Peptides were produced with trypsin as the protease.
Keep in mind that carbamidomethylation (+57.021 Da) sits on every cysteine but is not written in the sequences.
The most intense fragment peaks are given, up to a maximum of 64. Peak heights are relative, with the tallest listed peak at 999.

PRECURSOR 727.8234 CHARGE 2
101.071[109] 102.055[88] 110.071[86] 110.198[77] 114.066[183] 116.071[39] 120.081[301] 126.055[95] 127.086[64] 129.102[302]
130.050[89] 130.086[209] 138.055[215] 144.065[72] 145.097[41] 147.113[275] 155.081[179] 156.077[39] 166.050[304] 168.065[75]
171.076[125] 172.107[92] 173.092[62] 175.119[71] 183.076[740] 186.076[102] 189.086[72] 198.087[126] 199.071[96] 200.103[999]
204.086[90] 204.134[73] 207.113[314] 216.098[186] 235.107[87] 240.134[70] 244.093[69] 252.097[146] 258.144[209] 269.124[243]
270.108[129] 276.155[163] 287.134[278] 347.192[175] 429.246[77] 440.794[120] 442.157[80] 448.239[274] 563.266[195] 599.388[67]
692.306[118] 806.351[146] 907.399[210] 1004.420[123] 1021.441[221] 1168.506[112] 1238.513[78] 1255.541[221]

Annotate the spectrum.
{"101.071": "Imm-Q", "102.055": "Imm-E", "120.081": "Imm-F", "129.102": "y1-18", "130.086": "y1-17", "145.097": "int(TA-28)", "147.113": "y1", "155.081": "int(TA-18)", "172.107": "a2", "173.092": "int(TA)", "183.076": "b2-17", "198.087": "int(QS-18)", "200.103": "b2", "207.113": "int(SF-28)", "216.098": "int(QS)", "235.107": "int(SF)", "244.093": "int(NE)", "258.144": "y2-18", "269.124": "b3-18", "270.108": "b3-17", "276.155": "y2", "287.134": "b3", "347.192": "y3", "448.239": "y4", "563.266": "y5", "692.306": "y6", "806.351": "y7", "907.399": "y8", "1004.420": "y9-17", "1021.441": "y9", "1168.506": "y10", "1238.513": "y11-17", "1255.541": "y11"}

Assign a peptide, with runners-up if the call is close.
AQSFNTNEDTAEK
Chance of being right: 99%
Other contenders: none

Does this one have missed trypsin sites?
None were missed.